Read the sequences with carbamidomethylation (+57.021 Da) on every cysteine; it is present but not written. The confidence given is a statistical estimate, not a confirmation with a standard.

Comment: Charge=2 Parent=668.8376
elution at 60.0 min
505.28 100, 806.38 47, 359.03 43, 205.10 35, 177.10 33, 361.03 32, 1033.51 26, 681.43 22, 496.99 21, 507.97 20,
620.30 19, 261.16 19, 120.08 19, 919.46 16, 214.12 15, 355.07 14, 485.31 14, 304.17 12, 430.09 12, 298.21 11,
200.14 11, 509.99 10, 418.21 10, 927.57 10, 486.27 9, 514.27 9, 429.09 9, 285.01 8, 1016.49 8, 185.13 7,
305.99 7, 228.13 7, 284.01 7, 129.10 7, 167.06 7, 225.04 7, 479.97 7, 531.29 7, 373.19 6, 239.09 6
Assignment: GFVNIWDPFNK
Confidence: 99%
Modified residues: none
Calculated monoisotopic mass: 1335.6612 Da
Mass error: -0.4 ppm
Explained intensity: 58%
Species: Homo sapiens
Assignments:
imm. F 120.08
y1-18 129.10
a2 177.10
internal NI-28 200.14
b2 205.10
internal VN 214.12
internal NI 228.13
y2 261.16
b3 304.17
b4 418.21
y4 505.28
b5-17 514.27
b5 531.29
y5 620.30
y6 806.38
y7 919.46
y8-17 1016.49
y8 1033.51

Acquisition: Source organism: Homo sapiens. MS2 fragmentation method: HCD.